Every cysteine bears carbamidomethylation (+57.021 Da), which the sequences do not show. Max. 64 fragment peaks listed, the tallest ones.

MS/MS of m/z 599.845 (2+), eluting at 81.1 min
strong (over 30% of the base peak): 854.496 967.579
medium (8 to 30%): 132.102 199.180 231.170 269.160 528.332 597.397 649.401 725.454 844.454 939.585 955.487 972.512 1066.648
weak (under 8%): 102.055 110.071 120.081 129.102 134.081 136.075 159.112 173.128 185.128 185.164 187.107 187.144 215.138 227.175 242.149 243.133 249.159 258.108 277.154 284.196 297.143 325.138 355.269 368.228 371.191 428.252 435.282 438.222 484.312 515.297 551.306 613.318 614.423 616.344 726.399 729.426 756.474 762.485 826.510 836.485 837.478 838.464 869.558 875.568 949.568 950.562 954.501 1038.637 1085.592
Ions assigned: y1 +L 132.102, y2 +H 269.160, y3 +V 368.228, y4 +F 515.297, y5 +T 616.344, y6 +L 729.426, y7 +D 844.454, y8 +Q 972.512, y9 +L 1085.592, b2 +IL 227.175, y8-H2O 954.501, y8-NH3 955.487, a2 199.180, immonium H 110.071, immonium F 120.081
Rank 1: ILQDLTFVHL [confident]
Mods: none | Molecular formula: C57H91N13O15 | Matched intensity: 19% | From protein: Rap guanine nucleotide exchange factor 1 (RAPGEF1, Q13905)

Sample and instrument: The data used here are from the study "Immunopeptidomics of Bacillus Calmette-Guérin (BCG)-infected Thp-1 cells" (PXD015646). The sample: organism: Homo sapiens infected with Mycobacterium bovis BCG; strain: THP-1; material: macrophage-like cells (PMA-differentiated); treatment: infection with BCG-GFP; extract: HLA class I-bound peptides (W6/32 immunoprecipitation); fraction: pooled even HPLC fractions. Which protease was used? None; the peptides were measured undigested. The measurements were made on Orbitrap Fusion Lumos.